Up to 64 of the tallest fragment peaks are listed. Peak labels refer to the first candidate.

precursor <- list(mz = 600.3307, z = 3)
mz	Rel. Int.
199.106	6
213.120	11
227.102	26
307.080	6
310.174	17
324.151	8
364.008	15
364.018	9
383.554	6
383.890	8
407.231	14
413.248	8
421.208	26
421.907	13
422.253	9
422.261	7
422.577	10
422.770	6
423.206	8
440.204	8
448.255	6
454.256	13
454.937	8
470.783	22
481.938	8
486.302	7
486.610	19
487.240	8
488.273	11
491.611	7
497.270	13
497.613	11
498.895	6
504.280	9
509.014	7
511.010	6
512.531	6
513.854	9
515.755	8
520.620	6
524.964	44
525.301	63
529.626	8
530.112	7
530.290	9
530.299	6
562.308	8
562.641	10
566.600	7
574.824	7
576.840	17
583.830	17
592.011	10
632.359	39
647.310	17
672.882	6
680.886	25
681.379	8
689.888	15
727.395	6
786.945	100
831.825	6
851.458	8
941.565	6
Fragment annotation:
213.120,y2 +PP
310.174,y3 +P
407.231,y4 +P
504.280,y5 +P
576.840,y11^2+
689.888,y13^2+ +PE
786.945,y15^2+ +PP
524.964,y15^3+
851.458,y16^2+ +E
227.102,b2 +PE
324.151,b3 +P
421.208,b4 +P
647.310,b6 +PE
470.783,y9-H2O^2+
632.359,y12-H2O^2+
680.886,y13-H2O^2+
681.379,y13-NH3^2+
199.106,a2
525.301,y15^3+ M+1
Putative peptide: PEPPPEPPKKTPPPPPP (99%)
Chemical formula: C86H131N19O23
Calculated monoisotopic mass: 1797.9665 Da
Cleavages seen: 9 of 16
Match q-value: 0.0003
Source protein: Ryanodine receptor 1 (Ryr1, E9PZQ0)
Position in protein: 4509-4525

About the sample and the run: Species of origin: Mus musculus. Recorded for this sample: material: muscle; extract: endogenous peptide extract. No protease was added before measurement. Acquisition instrument: timsTOF HT.